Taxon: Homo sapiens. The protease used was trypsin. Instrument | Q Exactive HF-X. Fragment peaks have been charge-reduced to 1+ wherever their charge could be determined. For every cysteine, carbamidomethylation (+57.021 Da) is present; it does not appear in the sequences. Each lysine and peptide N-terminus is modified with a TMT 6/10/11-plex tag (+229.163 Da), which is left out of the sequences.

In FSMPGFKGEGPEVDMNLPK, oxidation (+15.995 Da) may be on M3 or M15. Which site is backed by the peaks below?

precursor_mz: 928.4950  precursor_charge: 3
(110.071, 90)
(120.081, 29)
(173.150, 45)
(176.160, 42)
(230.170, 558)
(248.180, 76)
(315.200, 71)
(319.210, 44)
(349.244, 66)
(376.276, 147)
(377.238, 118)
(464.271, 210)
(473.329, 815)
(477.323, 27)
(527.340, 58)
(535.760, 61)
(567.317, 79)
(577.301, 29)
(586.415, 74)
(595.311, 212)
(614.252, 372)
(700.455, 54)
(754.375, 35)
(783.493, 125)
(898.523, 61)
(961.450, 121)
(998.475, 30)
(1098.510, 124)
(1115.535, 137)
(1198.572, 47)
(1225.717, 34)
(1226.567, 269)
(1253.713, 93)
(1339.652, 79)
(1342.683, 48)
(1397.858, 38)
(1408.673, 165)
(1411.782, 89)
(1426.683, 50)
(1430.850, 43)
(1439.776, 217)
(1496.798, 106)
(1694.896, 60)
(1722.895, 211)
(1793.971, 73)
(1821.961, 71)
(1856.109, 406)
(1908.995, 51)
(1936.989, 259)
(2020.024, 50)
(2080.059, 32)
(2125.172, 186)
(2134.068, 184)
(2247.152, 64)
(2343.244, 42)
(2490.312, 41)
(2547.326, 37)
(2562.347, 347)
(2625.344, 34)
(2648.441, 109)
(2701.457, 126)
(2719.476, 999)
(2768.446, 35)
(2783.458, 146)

Assigned site M15: FSMPGFKGEGPEVDM(ox)NLPK. b3 at 595.311, b9 at 1439.776 and b14 at 1936.989: consistent with M15, not with M3.

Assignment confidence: 0.99
Marked peaks: 376.276 is y1 +K, 473.329 is y2 +P, 586.415 is y3 +L, 700.455 is y4 +N, 377.238 is b1 +F, 464.271 is b2 +S, 595.311 is b3 +M, 1253.713 is b7, 1439.776 is b9 +GE, 1496.798 is b10 +G, 1722.895 is b12 +PE, 1821.961 is b13 +V, 1936.989 is b14 +D, 783.493 is y5-CH4SO, 898.523 is y6-CH4SO, 2125.172 is y16-CH4SO, 2343.244 is y18-CH4SO, 577.301 is b3-H2O, 2020.024 is b15-CH4SO, 2134.068 is b16-CH4SO, 2247.152 is b17-CH4SO, 349.244 is a1, 567.317 is a3, 1225.717 is a7, 1411.782 is a9, 1694.896 is a12, 1793.971 is a13, 1908.995 is a14, 2783.458 is prec, 120.081 is F immonium, 230.170 is cleaved tag